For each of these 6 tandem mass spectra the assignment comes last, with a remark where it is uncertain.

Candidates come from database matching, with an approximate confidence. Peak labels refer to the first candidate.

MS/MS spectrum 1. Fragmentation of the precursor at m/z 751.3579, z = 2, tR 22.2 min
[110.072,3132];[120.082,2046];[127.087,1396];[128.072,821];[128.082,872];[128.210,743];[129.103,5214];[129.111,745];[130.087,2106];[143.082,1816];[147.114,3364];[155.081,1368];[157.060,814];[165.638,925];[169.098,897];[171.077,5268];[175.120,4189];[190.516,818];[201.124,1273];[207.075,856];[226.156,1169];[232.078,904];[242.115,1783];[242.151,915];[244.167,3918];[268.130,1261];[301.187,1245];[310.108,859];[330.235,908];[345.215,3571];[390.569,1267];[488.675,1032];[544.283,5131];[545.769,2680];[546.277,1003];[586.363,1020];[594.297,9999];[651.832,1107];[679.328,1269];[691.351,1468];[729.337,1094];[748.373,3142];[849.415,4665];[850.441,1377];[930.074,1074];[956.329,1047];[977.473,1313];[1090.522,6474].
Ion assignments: 120.082 [imm(F)], 127.087 [internal GP-CO], 143.082 [internal AA], 155.081 [internal GP], 171.077 [internal P[Oxidation]G], 175.120 [y(1)], 242.115 [internal P[Oxidation]GA], 268.130 [internal P[Oxidation]GP], 544.283 [y(6)], 545.769 [y(12)++], 594.297 [y(13)++], 679.328 [y(15)++], 691.351 [y(7)], 748.373 [y(8)], 849.415 [y(9)], 977.473 [y(11)], 1090.522 [y(12)]
Possible identities:
1. GSP[Oxidation]GPP[Oxidation]GATGFP[Oxidation]GAAGR (0.75)

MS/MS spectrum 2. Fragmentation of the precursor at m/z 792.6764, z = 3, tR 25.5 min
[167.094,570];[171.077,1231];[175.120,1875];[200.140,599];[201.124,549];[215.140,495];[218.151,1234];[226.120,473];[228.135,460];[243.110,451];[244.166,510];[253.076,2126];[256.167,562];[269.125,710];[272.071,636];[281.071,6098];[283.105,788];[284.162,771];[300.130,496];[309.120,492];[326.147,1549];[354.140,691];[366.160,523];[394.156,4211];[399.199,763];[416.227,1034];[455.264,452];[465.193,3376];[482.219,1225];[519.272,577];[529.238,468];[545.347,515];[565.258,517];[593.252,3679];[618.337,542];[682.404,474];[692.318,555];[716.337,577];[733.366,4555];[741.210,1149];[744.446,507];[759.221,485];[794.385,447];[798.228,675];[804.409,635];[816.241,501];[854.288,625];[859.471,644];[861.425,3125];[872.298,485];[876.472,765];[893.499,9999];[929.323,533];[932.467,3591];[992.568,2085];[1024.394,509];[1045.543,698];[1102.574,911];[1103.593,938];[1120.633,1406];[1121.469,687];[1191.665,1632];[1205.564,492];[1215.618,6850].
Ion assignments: 200.140 [y(2)-H2O], 201.124 [y(2)-NH3], 218.151 [y(2)], 272.071 [b(2)-H2O], 741.210 [b(6)-H2O], 744.446 [y(6)], 759.221 [b(6)], 854.288 [b(7)-H2O], 859.471 [y(7)], 872.298 [b(7)], 1045.543 [y(9)], 1205.564 [y(10)]
Possible identities:
1. EC[Carbamidomethyl]C[Carbamidomethyl]HGDLLE[Carbamidomethyl]C[Carbamidomethyl]ADDRQELAK (0.15)
2. EC[Carbamidomethyl]C[Carbamidomethyl]H[Carbamidomethyl]GDLLEC[Carbamidomethyl]ADDRQELAK (0.15)

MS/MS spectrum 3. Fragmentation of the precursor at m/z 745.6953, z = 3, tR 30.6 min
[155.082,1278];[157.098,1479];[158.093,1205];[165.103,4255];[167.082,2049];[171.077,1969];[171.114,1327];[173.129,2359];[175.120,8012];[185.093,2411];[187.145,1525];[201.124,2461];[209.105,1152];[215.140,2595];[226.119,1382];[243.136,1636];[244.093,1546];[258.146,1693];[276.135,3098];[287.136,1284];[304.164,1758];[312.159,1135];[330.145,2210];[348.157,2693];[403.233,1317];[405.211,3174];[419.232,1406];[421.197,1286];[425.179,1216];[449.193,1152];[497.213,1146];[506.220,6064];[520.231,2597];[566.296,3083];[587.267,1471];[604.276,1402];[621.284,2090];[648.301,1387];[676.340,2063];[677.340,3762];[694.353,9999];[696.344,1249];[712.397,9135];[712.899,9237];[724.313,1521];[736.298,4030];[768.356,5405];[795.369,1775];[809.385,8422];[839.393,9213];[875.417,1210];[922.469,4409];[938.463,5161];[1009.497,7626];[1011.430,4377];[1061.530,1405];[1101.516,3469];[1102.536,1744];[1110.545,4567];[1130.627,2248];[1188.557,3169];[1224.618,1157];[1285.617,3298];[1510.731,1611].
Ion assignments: 158.093 [y(1)-NH3], 175.120 [y(1)], 276.135 [b(2)], 287.136 [y(2)-NH3], 304.164 [y(2)], 403.233 [y(3)], 425.179 [internal HATD], 449.193 [internal SSHH], 497.213 [b(9)-H2O++], 506.220 [b(9)++], 566.296 [y(4)], 587.267 [b(5)], 604.276 [b(11)-H2O++], 676.340 [y(5)-H2O], 677.340 [y(5)-H2O iso1], 694.353 [y(5)], 724.313 [b(6)], 795.369 [b(7)], 809.385 [y(6)], 922.469 [y(7)], 1009.497 [y(8)], 1011.430 [b(9)], 1110.545 [y(9)], 1510.731 [y(13)]
Possible identities:
1. FQSSHHATDITSLDQYVER at M+1 (0.99)
PTMs: none | Formula: C96H144N28O34 | Order not fixed by the main ion series: F1-Q2, S3-H5, T8-D9

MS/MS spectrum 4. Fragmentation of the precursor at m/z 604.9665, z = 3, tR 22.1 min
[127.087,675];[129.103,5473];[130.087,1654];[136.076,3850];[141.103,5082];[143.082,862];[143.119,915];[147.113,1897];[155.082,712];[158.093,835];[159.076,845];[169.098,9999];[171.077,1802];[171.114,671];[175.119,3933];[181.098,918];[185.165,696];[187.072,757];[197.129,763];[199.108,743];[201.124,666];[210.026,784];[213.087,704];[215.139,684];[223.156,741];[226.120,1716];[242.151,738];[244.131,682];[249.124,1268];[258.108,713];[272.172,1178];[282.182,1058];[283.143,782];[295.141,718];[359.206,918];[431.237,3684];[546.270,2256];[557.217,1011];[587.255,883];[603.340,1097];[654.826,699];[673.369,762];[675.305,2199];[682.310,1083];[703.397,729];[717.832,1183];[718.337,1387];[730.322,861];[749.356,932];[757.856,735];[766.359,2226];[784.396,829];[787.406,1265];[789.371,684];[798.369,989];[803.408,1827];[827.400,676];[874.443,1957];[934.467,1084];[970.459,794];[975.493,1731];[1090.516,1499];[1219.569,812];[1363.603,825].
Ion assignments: 141.103 [a(2)], 143.082 [internal AA], 158.093 [y(1)-NH3], 159.076 [internal DA-CO], 169.098 [b(2)], 175.119 [y(1)], 187.072 [internal DA], 226.120 [internal PAG], 258.108 [internal DAA], 282.182 [b(3)], 431.237 [y(4)], 546.270 [y(5)], 675.305 [y(6)], 682.310 [y(13)++], 717.832 [y(14)++], 718.337 [b(15)-H2O++], 766.359 [y(15)++], 803.408 [y(7)], 874.443 [y(8)], 975.493 [y(9)], 1090.516 [y(10)], 1219.569 [y(11)], 1363.603 [y(13)]
Possible identities:
1. PALPAGSEDTAKEDAANR (0.99)
PTMs: none | Formula: C74H121N23O30 | Order not fixed by the main ion series: P1-A2, G6-S7, A15-N17

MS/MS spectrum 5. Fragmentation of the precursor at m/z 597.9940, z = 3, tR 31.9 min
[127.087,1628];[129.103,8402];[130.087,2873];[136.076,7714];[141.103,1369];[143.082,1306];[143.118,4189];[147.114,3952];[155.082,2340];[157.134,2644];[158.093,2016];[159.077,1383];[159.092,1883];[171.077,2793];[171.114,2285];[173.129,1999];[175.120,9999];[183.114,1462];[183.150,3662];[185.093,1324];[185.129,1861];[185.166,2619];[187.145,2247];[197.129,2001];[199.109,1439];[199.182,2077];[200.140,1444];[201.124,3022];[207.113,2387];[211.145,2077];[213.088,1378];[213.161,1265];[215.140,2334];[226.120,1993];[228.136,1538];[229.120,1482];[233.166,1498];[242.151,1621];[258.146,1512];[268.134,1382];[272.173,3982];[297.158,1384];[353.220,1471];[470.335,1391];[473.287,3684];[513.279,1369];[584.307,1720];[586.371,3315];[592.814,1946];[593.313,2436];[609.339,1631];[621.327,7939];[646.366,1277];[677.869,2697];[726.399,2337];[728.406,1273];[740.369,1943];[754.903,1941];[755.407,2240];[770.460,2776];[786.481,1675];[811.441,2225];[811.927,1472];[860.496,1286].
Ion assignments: 143.118 [a(2)], 158.093 [y(1)-NH3], 171.114 [b(2)], 175.120 [y(1)], 584.307 [y(11)-NH3++], 592.814 [y(11)++], 593.313 [b(13)-H2O++], 621.327 [y(12)++], 646.366 [y(6)], 677.869 [y(13)++], 726.399 [y(14)++], 754.903 [y(15)++], 755.407 [y(15)++ iso1], 811.441 [y(16)++]
Possible identities:
1. GLP[Oxidation]GPLGPP[Oxidation]GDRGPIGFR (0.35)

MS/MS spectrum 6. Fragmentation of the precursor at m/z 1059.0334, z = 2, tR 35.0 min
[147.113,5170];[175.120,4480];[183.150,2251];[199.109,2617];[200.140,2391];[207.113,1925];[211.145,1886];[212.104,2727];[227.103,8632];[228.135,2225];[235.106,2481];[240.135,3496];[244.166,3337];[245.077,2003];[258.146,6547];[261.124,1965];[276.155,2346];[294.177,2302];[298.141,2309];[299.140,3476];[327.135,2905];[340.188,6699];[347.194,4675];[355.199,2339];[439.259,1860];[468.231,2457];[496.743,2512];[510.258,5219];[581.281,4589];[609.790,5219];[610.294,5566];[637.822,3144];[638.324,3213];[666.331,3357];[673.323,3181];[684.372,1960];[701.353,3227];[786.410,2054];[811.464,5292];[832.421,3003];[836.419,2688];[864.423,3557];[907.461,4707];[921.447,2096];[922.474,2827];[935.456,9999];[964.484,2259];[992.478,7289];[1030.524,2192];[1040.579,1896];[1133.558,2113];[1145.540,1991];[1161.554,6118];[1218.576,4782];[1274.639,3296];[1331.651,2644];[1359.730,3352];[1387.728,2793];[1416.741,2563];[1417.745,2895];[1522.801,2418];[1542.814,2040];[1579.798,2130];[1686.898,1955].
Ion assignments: none
Possible identities: unassigned

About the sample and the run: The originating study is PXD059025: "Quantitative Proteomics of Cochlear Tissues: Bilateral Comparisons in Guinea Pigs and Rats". Species listed for the study: Rattus norvegicus and Cavia porcellus. The protease here was trypsin. Measured on Q Exactive (HCD).